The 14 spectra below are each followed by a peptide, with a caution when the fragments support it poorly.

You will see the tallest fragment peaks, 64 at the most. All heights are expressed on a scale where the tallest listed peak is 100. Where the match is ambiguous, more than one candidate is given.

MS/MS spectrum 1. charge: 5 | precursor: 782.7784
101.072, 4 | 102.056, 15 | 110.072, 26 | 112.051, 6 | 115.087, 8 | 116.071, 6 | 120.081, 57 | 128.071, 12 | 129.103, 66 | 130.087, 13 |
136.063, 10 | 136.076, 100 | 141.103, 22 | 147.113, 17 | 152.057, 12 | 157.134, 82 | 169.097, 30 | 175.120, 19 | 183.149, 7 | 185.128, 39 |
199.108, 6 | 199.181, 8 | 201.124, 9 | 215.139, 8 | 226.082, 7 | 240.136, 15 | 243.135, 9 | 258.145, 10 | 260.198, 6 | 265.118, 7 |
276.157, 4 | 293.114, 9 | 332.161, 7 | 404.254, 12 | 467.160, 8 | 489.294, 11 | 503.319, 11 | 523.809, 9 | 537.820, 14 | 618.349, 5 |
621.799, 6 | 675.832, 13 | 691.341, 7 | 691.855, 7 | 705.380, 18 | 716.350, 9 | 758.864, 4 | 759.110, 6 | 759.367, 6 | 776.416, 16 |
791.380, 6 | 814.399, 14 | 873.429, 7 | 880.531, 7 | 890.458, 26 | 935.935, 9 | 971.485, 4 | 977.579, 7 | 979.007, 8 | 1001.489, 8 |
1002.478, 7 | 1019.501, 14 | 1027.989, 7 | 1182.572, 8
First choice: unidentified

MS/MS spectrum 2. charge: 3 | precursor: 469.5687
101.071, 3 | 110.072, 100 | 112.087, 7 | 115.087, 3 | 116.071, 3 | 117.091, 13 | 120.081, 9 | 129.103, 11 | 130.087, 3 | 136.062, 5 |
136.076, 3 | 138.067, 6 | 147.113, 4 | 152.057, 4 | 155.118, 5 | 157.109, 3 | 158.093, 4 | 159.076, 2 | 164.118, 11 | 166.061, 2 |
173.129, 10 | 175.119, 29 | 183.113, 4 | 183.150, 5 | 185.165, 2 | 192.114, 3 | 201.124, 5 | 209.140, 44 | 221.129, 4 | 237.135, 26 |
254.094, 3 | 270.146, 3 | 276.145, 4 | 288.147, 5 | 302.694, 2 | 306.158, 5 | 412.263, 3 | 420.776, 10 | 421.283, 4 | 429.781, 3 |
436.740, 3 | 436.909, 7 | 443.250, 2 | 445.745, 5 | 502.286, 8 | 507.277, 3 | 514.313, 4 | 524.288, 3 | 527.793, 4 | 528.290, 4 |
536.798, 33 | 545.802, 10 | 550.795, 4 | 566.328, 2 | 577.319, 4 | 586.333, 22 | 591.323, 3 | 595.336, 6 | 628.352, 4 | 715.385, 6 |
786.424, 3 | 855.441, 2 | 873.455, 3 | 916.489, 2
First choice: HVS[Phospho]LSASNSLRR [98%]
Matched peaks:
* 110.072 = immonium H
* 112.087 = immonium R-NH3
* 157.109 = y1-H2O+
* 158.093 = y1-NH3+
* 159.076 = internal SA
* 173.129 = internal LS-CO
* 175.119 = y1+
* 183.113 = internal LS-H2O
* 201.124 = internal LS
* 209.140 = a2+
* 237.135 = b2+
* 306.158 = b3-H3PO4+
* 436.740 = y8-H2O++
* 436.909 = p-H3PO4+++
* 445.745 = y8++
* 502.286 = y9++
* 514.313 = y4-NH3+
* 536.798 = y10-H3PO4++
* 577.319 = b6-H3PO4+
* 586.333 = y11-H3PO4++
* 628.352 = y5-NH3+
* 715.385 = y6-NH3+
* 786.424 = y7-NH3+
* 873.455 = y8-NH3+

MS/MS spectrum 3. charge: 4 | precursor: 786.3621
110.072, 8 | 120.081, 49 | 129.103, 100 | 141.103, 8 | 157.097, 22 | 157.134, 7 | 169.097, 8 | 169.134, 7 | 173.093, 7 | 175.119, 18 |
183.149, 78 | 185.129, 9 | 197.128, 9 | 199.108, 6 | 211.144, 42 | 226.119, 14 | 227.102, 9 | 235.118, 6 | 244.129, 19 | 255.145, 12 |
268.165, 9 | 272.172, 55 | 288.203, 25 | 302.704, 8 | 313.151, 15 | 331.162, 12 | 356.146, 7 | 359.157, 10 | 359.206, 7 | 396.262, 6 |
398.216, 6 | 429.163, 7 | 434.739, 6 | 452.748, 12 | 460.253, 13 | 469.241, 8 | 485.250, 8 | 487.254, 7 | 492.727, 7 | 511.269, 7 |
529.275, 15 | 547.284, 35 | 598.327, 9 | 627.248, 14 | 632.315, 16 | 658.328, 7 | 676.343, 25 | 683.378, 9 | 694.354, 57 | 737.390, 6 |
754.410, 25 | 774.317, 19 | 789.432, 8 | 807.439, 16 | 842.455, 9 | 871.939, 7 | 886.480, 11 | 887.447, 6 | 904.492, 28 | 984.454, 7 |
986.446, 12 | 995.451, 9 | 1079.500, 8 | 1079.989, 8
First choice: no reliable match

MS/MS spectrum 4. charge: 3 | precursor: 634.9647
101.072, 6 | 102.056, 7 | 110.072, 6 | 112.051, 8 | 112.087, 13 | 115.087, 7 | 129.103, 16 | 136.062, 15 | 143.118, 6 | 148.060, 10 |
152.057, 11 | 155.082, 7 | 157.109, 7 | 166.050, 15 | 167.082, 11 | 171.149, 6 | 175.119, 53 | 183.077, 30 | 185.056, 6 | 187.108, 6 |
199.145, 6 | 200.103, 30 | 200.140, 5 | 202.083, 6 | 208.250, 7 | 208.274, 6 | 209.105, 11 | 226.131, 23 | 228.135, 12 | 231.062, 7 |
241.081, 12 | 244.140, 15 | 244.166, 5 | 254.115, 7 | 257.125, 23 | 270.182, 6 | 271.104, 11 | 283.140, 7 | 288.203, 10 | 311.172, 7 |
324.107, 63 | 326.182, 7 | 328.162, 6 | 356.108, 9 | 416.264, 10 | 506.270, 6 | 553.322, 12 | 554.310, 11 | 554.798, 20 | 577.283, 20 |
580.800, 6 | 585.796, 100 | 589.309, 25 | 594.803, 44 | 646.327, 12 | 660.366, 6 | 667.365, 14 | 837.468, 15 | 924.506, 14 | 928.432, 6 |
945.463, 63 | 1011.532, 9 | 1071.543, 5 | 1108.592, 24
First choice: AQGAVSNS[Phospho]PSSGLNHQLR [98%]
Matched peaks:
* 101.072 = immonium Q
* 110.072 = immonium H
* 112.087 = immonium R-NH3
* 157.109 = y1-H2O+
* 175.119 = y1+
* 183.077 = b2-NH3+
* 200.103 = b2+
* 228.135 = internal GAV
* 257.125 = b3+
* 288.203 = y2+
* 328.162 = b4+
* 416.264 = y3+
* 506.270 = y9++
* 553.322 = y4+
* 554.798 = y10++
* 589.309 = y11-H3PO4++
* 646.327 = y12-H3PO4++
* 667.365 = y5+
* 837.468 = y7+
* 924.506 = y8+
* 1011.532 = y9+
* 1108.592 = y10+

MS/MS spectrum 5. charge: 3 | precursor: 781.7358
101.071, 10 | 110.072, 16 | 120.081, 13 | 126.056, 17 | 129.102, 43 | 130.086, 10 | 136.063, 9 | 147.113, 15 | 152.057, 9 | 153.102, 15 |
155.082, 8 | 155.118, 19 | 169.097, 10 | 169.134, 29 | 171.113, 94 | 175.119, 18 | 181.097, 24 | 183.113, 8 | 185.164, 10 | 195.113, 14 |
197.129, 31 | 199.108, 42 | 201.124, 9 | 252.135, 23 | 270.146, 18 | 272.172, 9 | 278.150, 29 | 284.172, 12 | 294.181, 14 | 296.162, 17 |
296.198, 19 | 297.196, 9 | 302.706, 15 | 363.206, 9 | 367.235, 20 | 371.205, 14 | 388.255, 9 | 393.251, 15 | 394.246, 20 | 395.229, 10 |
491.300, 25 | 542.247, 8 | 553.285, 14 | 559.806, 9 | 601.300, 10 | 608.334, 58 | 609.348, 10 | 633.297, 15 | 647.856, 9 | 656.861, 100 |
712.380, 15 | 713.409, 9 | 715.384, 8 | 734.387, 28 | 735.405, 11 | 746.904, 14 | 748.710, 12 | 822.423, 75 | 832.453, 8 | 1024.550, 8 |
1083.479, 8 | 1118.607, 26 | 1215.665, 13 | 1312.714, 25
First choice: TPPVVASTPT[Phospho]PPPAKPTAPSHGR [60%] / TPPVVAST[Phospho]PTPPPAKPTAPSHGR [15%] / TPPVVAS[Phospho]TPTPPPAKPTAPSHGR [10%]
Same sequence; the site is what is uncertain.
Matched peaks under the best match:
* 110.072 = immonium H
* 169.097 = internal PA
* 169.134 = internal PV-CO
* 171.113 = a2+
* 175.119 = y1+
* 181.097 = b2-H2O+
* 195.113 = internal PP
* 197.129 = internal PV
* 199.108 = b2+
* 252.135 = internal PTA-H2O
* 270.146 = internal PTA
* 278.150 = b3-H2O+
* 294.181 = internal PPV
* 296.162 = b3+
* 296.198 = internal PVV
* 297.196 = internal PAK
* 363.206 = internal PPPA
* 367.235 = a4+
* 393.251 = internal PPVV
* 394.246 = internal PPAK
* 395.229 = b4+
* 491.300 = internal PPPAK
* 553.285 = y5+
* 559.806 = y11++
* 608.334 = y12++
* 647.856 = y13-H2O++
* 656.861 = y13++
* 735.405 = b8-H2O+
* 746.904 = y15-H3PO4++
* 822.423 = y8+
* 832.453 = b9-H2O+
* 1118.607 = y11+
* 1215.665 = y12+
* 1312.714 = y13+

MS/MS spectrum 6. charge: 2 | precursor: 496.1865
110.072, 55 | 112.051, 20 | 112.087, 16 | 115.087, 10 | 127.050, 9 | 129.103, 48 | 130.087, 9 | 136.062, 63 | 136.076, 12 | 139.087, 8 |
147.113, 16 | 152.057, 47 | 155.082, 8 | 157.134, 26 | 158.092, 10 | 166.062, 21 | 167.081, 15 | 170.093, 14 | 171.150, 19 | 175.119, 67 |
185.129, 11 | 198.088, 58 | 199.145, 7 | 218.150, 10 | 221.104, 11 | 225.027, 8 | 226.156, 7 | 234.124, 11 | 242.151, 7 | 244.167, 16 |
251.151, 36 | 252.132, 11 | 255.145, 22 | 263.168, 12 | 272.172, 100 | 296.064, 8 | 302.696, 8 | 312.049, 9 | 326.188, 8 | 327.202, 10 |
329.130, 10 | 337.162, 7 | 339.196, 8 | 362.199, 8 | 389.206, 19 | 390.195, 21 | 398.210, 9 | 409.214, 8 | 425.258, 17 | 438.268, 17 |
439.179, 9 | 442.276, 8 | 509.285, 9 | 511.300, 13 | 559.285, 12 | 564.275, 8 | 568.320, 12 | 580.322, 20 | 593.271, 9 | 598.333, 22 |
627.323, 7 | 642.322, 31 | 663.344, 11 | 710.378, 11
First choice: S[Phospho]GASS[Phospho]AVPR [90%] / S[Phospho]GAS[Phospho]SAVPR [10%]
Same sequence; the site is what is uncertain.
Matched peaks under the best match:
* 112.087 = immonium R-NH3
* 127.050 = b2-H3PO4+
* 158.092 = y1-NH3+
* 175.119 = y1+
* 198.088 = b3-H3PO4+
* 225.027 = b2+
* 255.145 = y2-NH3+
* 272.172 = y2+
* 296.064 = b3+
* 442.276 = y4+
* 511.300 = y5-H3PO4+
* 598.333 = y6-H3PO4+

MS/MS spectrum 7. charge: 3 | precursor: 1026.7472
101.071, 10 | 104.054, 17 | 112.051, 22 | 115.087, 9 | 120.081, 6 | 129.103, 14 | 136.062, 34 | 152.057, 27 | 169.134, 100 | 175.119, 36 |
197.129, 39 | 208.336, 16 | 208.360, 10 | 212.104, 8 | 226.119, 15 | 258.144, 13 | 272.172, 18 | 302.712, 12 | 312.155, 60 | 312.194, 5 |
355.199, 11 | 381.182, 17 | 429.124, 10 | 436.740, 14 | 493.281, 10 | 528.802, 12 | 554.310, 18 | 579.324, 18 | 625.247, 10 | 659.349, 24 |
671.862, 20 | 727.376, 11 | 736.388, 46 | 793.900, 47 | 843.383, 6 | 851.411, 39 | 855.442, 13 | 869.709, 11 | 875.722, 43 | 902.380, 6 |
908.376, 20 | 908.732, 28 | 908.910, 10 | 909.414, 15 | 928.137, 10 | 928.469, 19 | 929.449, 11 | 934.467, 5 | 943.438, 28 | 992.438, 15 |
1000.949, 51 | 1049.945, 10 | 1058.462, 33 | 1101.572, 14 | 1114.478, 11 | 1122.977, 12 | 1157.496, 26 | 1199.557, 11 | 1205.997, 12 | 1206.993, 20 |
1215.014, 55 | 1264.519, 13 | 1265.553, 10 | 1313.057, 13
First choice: SGLPVDS[Phospho]EDDS[Phospho]DDDENATALGRPTNTAR [98%]
Matched peaks:
* 175.119 = y1+
* 258.144 = b3+
* 312.155 = internal PVD
* 355.199 = b4+
* 436.740 = y8++
* 493.281 = y9++
* 528.802 = y10++
* 579.324 = y11++
* 659.349 = y6+
* 671.862 = y13++
* 727.376 = y14-H2O++
* 736.388 = y14++
* 793.900 = y15++
* 851.411 = y16++
* 855.442 = y8-NH3+
* 943.438 = y18-H3PO4++
* 992.438 = y18++
* 1000.949 = y19-H3PO4++
* 1049.945 = y19++
* 1058.462 = y20-H3PO4++
* 1122.977 = y21-H3PO4++

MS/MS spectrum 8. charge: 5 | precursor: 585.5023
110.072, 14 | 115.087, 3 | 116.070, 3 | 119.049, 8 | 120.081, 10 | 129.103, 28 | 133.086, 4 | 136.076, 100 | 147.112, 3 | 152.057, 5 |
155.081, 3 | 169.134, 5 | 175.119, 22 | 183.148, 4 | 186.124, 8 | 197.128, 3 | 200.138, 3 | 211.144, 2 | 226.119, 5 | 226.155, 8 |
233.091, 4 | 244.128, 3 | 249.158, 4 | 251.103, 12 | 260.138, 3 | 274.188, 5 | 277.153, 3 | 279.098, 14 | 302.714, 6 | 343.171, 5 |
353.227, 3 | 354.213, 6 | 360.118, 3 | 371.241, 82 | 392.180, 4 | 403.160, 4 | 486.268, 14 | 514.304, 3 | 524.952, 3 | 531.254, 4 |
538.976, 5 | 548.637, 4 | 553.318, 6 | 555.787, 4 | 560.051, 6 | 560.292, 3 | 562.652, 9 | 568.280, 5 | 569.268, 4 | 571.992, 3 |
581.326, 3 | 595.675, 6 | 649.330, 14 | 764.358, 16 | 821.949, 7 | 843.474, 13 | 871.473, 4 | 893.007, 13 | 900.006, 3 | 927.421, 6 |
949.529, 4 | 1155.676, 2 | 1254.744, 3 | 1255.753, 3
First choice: unassigned

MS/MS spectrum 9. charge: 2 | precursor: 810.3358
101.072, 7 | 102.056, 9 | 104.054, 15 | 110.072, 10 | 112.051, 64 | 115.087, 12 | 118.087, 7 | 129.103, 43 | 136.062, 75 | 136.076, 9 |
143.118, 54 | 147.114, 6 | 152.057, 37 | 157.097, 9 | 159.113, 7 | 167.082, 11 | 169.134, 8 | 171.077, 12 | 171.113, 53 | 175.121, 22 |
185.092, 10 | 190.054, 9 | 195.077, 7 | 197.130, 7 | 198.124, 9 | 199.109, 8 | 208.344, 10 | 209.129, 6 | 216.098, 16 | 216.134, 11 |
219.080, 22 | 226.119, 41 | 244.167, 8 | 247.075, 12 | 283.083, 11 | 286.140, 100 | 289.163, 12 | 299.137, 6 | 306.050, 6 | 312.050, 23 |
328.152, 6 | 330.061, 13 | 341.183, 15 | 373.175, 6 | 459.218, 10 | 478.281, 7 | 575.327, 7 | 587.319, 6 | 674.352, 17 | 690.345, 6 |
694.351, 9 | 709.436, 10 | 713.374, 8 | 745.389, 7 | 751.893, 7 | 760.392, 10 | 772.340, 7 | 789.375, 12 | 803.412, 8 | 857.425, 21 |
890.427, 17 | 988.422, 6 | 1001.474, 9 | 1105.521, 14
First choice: GLDMSQTDSKAS[Phospho]GSGV [55%] / GLDMSQTDSKASGS[Phospho]GV [40%]
Same sequence; the site is what is uncertain.
Matched peaks under the best match:
* 101.072 = immonium Q
* 104.054 = immonium M
* 118.087 = y1+
* 143.118 = a2+
* 157.097 = y2-H2O+
* 171.113 = b2+
* 286.140 = b3+
* 459.218 = y6-H3PO4+
* 587.319 = y7-H3PO4+
* 674.352 = y8-H3PO4+
* 772.340 = y8+
* 789.375 = y9-H3PO4+
* 890.427 = y10-H3PO4+
* 988.422 = y10+
* 1105.521 = y12-H3PO4+

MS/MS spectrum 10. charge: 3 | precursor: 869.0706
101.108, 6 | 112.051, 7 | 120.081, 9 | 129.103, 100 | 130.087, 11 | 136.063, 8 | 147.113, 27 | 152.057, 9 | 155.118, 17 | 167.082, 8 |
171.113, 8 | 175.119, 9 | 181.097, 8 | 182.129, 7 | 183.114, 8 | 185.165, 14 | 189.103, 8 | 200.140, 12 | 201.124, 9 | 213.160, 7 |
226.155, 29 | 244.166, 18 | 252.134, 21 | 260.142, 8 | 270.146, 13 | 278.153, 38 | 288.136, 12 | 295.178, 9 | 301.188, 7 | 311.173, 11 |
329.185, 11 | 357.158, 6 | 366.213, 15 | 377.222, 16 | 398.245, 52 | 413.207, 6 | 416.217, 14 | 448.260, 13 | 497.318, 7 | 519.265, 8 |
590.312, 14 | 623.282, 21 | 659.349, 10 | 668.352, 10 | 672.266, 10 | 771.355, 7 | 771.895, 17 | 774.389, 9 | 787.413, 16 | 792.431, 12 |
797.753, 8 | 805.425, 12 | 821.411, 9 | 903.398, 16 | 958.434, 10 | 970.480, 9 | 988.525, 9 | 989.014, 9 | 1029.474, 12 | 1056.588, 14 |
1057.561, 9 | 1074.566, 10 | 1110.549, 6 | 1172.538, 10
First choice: no reliable match

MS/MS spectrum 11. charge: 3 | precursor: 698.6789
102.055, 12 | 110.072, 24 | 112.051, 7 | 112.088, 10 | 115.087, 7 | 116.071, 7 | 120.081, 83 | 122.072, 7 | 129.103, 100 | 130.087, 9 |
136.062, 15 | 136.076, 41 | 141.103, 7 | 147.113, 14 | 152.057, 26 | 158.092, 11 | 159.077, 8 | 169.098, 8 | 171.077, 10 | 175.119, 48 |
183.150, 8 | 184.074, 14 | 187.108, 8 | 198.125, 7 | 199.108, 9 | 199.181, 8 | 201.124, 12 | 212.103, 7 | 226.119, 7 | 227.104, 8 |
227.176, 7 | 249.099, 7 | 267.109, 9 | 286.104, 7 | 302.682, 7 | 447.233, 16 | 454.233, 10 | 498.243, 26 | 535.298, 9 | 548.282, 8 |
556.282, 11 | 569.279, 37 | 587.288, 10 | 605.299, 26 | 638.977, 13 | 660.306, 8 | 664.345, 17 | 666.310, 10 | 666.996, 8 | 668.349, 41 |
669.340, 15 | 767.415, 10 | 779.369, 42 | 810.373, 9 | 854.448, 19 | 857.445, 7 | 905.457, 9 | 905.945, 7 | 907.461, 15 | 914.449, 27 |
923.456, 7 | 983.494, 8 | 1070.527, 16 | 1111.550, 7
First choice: KSSIIS[Phospho]NLTSESVVAGHER [40%] / KSS[Phospho]IISNLTSESVVAGHER [35%] / KS[Phospho]SIISNLTSESVVAGHER [15%]
Same sequence; the site is what is uncertain.
Matched peaks under the best match:
* 102.055 = immonium E
* 110.072 = immonium H
* 112.088 = immonium R-NH3
* 158.092 = y1-NH3+
* 175.119 = y1+
* 198.125 = b2-H2O+
* 199.108 = b2-NH3+
* 498.243 = y4+
* 556.282 = b10++
* 569.279 = y5+
* 668.349 = y6+
* 767.415 = y7+
* 810.373 = b7+
* 854.448 = y8+
* 905.457 = b8-H2O+
* 923.456 = b8+
* 983.494 = y9+
* 1070.527 = y10+
* 1111.550 = b10+

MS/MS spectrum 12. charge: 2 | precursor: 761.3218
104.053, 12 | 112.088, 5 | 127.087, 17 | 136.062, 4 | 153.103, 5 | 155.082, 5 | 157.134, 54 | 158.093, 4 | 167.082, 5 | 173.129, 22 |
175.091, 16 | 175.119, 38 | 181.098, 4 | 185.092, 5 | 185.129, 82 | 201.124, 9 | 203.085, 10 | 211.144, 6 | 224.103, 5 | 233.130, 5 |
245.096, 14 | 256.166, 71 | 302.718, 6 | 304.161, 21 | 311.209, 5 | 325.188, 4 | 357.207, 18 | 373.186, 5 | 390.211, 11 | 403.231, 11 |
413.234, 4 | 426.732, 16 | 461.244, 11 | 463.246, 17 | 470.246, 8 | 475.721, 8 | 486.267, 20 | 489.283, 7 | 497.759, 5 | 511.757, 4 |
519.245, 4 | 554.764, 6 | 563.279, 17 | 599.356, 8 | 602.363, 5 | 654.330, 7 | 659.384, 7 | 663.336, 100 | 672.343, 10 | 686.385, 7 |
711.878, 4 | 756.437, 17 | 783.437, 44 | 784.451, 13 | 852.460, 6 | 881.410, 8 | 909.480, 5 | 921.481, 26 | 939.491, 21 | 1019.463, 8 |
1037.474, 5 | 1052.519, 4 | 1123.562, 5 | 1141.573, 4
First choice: ALAMSS[Phospho]PSLT[Phospho]VER [85%] / ALAMS[Phospho]SPSLT[Phospho]VER [10%]
Same sequence; the site is what is uncertain.
Matched peaks under the best match:
* 104.053 = immonium M
* 112.088 = immonium R-NH3
* 157.134 = a2+
* 158.093 = y1-NH3+
* 167.082 = internal PS-H2O
* 173.129 = internal SL-CO
* 175.091 = internal AM-CO
* 175.119 = y1+
* 185.092 = internal PS
* 185.129 = b2+
* 201.124 = internal SL
* 203.085 = internal AM
* 256.166 = b3+
* 304.161 = y2+
* 403.231 = y3+
* 475.721 = y8-H3PO4++
* 486.267 = y4-H3PO4+
* 599.356 = y5-H3PO4+
* 686.385 = y6-H3PO4+
* 783.437 = y7-H3PO4+
* 784.451 = y7-H3PO4+ M+1
* 881.410 = y7+
* 1037.474 = y9-H3PO4+

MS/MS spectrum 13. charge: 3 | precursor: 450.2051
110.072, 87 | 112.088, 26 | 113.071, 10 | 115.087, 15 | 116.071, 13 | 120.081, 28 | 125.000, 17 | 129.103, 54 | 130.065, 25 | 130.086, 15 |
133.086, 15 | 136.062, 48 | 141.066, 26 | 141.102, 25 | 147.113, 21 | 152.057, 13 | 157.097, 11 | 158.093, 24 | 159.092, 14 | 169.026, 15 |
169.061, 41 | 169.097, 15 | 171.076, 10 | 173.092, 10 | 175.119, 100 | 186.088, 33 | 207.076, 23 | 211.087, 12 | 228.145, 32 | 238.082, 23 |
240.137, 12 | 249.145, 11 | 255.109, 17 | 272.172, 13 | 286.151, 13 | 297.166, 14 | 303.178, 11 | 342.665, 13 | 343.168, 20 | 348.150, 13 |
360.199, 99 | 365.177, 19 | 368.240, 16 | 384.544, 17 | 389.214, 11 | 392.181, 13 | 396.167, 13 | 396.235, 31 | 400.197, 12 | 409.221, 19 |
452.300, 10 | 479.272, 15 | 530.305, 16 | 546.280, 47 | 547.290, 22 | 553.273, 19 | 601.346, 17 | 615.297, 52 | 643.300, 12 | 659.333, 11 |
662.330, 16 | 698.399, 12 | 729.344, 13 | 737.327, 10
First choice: RAS[Phospho]VTSNGSSFR [95%]
Matched peaks:
* 112.088 = immonium R-NH3
* 120.081 = immonium F
* 158.093 = y1-NH3+
* 175.119 = y1+
* 228.145 = b2+
* 249.145 = b5-H3PO4++
* 297.166 = b3-H3PO4+
* 392.181 = y3-NH3+
* 396.235 = b4-H3PO4+
* 409.221 = y3+
* 553.273 = y5+
* 737.327 = y7-NH3+

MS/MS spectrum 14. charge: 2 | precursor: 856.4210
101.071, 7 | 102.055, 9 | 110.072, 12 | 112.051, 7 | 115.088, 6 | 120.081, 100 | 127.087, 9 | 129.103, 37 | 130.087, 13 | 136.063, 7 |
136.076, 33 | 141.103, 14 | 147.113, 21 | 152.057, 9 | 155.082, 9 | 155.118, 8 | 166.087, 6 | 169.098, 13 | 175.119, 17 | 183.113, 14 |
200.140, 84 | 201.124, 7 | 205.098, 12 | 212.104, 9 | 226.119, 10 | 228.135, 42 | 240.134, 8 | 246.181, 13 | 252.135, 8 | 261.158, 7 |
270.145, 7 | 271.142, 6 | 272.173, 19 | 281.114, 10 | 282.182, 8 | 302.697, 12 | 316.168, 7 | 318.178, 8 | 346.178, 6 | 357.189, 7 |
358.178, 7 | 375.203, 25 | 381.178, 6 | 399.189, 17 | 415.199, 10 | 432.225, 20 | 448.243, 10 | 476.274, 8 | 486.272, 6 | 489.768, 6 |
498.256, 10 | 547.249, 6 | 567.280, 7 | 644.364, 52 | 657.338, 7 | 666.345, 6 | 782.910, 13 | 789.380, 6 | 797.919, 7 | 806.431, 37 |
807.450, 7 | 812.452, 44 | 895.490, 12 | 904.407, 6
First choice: NLFGVSTT[Phospho]PAPATEVK [90%] / NLFGVS[Phospho]TTPAPATEVK [5%]
Same sequence; the site is what is uncertain.
Matched peaks under the best match:
* 102.055 = immonium E
* 120.081 = immonium F
* 129.103 = y1-H2O+
* 130.087 = y1-NH3+
* 141.103 = internal PA-CO
* 147.113 = y1+
* 169.098 = internal PA
* 200.140 = a2+
* 205.098 = internal FG
* 228.135 = b2+
* 240.134 = internal APA
* 246.181 = y2+
* 252.135 = internal PAT-H2O
* 261.158 = internal LF
* 270.145 = internal PAT
* 318.178 = internal LFG
* 357.189 = b3-H2O+
* 358.178 = b3-NH3+
* 375.203 = b3+
* 399.189 = internal PATE
* 415.199 = b4-NH3+
* 432.225 = b4+
* 476.274 = y4+
* 498.256 = internal PATEV
* 567.280 = internal PAPATE
* 644.364 = y6+
* 812.452 = y8+
* 895.490 = y9-H3PO4+

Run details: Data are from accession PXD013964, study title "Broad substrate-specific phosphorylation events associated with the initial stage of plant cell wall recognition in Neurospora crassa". The origin of the sample is Neurospora crassa. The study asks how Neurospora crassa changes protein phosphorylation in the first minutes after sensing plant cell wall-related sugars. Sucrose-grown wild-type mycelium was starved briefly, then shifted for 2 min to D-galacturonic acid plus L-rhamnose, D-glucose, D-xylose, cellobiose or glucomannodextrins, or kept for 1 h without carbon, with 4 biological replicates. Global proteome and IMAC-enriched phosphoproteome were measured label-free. The measurements were made on Q Exactive.